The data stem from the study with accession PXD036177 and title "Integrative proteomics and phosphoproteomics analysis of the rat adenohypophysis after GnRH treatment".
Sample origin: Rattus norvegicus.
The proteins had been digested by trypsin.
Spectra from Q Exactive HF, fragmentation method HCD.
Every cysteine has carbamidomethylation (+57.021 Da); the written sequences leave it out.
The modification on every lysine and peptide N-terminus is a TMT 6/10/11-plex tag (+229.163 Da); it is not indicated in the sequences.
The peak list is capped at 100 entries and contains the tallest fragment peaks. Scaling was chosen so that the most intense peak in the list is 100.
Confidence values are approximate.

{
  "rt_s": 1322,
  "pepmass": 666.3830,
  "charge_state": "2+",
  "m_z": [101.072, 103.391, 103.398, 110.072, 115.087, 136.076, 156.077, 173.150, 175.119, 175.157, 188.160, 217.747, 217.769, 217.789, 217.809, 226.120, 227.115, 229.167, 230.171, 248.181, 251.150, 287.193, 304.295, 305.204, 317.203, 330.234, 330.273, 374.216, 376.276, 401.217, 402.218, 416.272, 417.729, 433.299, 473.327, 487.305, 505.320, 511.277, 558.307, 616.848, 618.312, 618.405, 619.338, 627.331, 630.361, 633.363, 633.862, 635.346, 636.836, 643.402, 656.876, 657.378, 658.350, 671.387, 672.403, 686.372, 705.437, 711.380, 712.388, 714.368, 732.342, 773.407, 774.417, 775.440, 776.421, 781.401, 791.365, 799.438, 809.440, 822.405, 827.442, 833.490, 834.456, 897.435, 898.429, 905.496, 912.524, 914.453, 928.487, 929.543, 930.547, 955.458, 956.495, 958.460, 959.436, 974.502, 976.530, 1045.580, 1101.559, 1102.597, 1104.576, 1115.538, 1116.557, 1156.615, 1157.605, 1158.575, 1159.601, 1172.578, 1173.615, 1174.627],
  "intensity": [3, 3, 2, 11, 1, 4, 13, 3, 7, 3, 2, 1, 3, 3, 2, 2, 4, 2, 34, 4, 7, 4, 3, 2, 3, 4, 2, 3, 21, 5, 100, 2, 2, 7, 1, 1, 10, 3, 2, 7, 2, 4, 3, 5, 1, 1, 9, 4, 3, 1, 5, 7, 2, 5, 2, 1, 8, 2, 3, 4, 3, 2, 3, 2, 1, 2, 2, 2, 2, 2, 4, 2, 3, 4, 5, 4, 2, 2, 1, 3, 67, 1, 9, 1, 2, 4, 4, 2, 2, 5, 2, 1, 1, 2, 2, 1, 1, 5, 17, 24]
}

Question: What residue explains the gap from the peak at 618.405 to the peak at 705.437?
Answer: The peaks are 87.032 apart, matching serine (S) with residue mass 87.032.

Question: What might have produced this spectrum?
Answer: {"GDPQSLEK": "99%"}

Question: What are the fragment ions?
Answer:
mz,ion
101.072,imm. Q
226.120,PQ internal
230.171,whole tag
287.193,b1
376.276,y1
402.218,b2
487.305,y2-H2O
505.320,y2
618.405,y3
627.331,b4
657.378,parent-H2O^2
686.372,a5
705.437,y4
714.368,b5
809.440,b6-H2O
827.442,b6
833.490,y5
930.547,y6
956.495,b7
1045.580,y7

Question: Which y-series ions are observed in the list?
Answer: y1, y2, y3, y4, y5, y6 and y7.

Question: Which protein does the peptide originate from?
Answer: G protein-regulated inducer of neurite outgrowth 1 (Gprin1, A0A8I6AJM0), residues 446 to 453.

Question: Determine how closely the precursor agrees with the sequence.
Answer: Calculated m/z 666.3822 implies an error of +1.2 ppm.